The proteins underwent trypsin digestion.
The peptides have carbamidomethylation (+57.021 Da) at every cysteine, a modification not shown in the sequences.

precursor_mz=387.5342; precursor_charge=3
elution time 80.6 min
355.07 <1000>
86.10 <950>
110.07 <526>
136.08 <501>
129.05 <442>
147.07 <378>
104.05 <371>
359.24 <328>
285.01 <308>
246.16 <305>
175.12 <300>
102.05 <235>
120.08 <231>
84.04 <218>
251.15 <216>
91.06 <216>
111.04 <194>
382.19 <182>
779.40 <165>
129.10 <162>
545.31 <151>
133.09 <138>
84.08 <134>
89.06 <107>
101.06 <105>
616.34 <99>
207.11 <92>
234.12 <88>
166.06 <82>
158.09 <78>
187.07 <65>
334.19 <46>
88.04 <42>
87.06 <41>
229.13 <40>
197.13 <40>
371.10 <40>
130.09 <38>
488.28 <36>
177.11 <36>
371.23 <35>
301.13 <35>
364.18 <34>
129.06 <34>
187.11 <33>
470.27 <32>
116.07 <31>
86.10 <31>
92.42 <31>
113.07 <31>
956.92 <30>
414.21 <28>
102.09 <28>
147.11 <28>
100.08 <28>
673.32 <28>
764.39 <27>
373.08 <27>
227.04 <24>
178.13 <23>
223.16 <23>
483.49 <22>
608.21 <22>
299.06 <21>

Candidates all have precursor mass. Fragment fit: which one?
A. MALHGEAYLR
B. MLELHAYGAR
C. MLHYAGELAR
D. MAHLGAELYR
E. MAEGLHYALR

Answer: C

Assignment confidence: 99%
Fragment assignments: 175.12 [y1 +R] | 246.16 [y2 +A] | 359.24 [y3 +L] | 488.28 [y4 +E] | 545.31 [y5 +G] | 616.34 [y6 +A] | 779.40 [y7 +Y] | 382.19 [b3 +MLH] | 673.32 [b6 +YAG] | 158.09 [y1-NH3] | 229.13 [y2-NH3] | 470.27 [y4-H2O] | 364.18 [b3-H2O] | 187.07 [internal GE] | 223.16 [internal LH-CO] | 251.15 [internal LH] | 301.13 [internal HY] | 414.21 [internal LHY] | 84.04 [immonium E-H2O] | 86.10 [immonium L/I] | 102.05 [immonium E] | 104.05 [immonium M] | 110.07 [immonium H] | 136.08 [immonium Y]